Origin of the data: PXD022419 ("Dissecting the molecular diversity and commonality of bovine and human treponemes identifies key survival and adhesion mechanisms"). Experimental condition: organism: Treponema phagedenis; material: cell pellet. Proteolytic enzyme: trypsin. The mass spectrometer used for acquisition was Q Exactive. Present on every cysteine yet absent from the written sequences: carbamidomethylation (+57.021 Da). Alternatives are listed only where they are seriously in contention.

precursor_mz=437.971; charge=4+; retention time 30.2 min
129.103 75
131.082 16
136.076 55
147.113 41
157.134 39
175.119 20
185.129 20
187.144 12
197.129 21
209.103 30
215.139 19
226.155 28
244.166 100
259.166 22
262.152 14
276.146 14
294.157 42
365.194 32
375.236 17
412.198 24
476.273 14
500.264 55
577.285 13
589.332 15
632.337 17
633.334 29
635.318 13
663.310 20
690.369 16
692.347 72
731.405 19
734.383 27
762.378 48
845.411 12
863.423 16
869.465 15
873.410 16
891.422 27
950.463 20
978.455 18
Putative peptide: GVHAYSEEDRYVVPK
Probability correct: 0.90
Other contenders: none close
Molecular formula: C78H117N21O25
Monoisotopic mass: 1747.8529 Da
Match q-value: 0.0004
Precursor neutral mass: 1747.855 Da
Order not fixed by the main ion series: G1-H3, Y5-V13
Explained peaks:
- a2, 129.103
- Imm-Y, 136.076
- y1, 147.113
- y2-H2O, 226.155
- y2, 244.166
- b3-H2O, 276.146
- b3, 294.157
- b4, 365.194